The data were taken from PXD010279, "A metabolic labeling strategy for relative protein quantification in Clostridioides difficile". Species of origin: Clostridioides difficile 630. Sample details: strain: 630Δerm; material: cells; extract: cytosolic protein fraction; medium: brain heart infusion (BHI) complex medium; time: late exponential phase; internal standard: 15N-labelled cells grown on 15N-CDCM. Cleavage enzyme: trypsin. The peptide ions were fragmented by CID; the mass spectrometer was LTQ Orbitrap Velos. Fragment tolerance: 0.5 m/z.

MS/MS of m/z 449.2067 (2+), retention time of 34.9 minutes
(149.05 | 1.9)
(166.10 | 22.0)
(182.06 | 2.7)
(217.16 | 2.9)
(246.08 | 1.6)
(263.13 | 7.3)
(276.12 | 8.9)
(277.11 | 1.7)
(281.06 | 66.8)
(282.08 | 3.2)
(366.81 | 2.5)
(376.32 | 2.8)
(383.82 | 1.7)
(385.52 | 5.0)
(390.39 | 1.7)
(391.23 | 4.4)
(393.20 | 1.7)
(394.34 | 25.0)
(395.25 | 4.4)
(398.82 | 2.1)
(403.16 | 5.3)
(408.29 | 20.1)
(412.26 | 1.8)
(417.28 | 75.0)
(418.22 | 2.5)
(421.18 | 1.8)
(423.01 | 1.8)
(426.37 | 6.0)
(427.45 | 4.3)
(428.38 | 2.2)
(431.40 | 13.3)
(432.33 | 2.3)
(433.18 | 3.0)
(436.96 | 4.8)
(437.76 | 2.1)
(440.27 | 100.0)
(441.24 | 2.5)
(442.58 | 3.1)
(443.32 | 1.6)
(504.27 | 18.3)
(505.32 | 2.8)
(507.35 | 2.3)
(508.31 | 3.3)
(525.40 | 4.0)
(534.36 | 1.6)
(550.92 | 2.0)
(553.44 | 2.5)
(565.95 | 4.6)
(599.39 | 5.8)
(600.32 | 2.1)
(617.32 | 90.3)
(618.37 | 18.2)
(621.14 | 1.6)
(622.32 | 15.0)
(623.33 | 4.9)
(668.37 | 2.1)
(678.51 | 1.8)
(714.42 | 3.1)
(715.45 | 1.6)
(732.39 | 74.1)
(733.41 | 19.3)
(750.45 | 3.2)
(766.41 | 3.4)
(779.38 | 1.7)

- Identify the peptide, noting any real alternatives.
  M[Oxidation]KDLLDM[Oxidation] (very high)

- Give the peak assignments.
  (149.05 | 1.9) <?>
(166.10 | 22.0) <y1>
(182.06 | 2.7) <?>
(217.16 | 2.9) <?>
(246.08 | 1.6) <?>
(263.13 | 7.3) <y2-H2O>
(276.12 | 8.9) <b2>
(277.11 | 1.7) <?>
(281.06 | 66.8) <y2>
(282.08 | 3.2) <?>
(366.81 | 2.5) <?>
(376.32 | 2.8) <?>
(383.82 | 1.7) <?>
(385.52 | 5.0) <?>
(390.39 | 1.7) <?>
(391.23 | 4.4) <b3>
(393.20 | 1.7) <?>
(394.34 | 25.0) <y3>
(395.25 | 4.4) <y3 iso1>
(398.82 | 2.1) <?>
(403.16 | 5.3) <?>
(408.29 | 20.1) <?>
(412.26 | 1.8) <?>
(417.28 | 75.0) <?>
(418.22 | 2.5) <?>
(421.18 | 1.8) <?>
(423.01 | 1.8) <?>
(426.37 | 6.0) <?>
(427.45 | 4.3) <?>
(428.38 | 2.2) <?>
(431.40 | 13.3) <?>
(432.33 | 2.3) <?>
(433.18 | 3.0) <?>
(436.96 | 4.8) <?>
(437.76 | 2.1) <?>
(440.27 | 100.0) <precursor-H2O++>
(441.24 | 2.5) <?>
(442.58 | 3.1) <?>
(443.32 | 1.6) <?>
(504.27 | 18.3) <b4>
(505.32 | 2.8) <b4 iso1>
(507.35 | 2.3) <y4>
(508.31 | 3.3) <?>
(525.40 | 4.0) <?>
(534.36 | 1.6) <?>
(550.92 | 2.0) <?>
(553.44 | 2.5) <?>
(565.95 | 4.6) <?>
(599.39 | 5.8) <b5-H2O>
(600.32 | 2.1) <?>
(617.32 | 90.3) <b5>
(618.37 | 18.2) <b5 iso1>
(621.14 | 1.6) <?>
(622.32 | 15.0) <y5>
(623.33 | 4.9) <y5 iso1>
(668.37 | 2.1) <?>
(678.51 | 1.8) <?>
(714.42 | 3.1) <b6-H2O>
(715.45 | 1.6) <?>
(732.39 | 74.1) <b6>
(733.41 | 19.3) <?>
(750.45 | 3.2) <y6>
(766.41 | 3.4) <?>
(779.38 | 1.7) <?>

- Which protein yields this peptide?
  Precursor of the S-layer proteins (slpA, Q183M8), residues 713 to 719.

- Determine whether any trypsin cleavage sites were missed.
  After K2; 1 in total.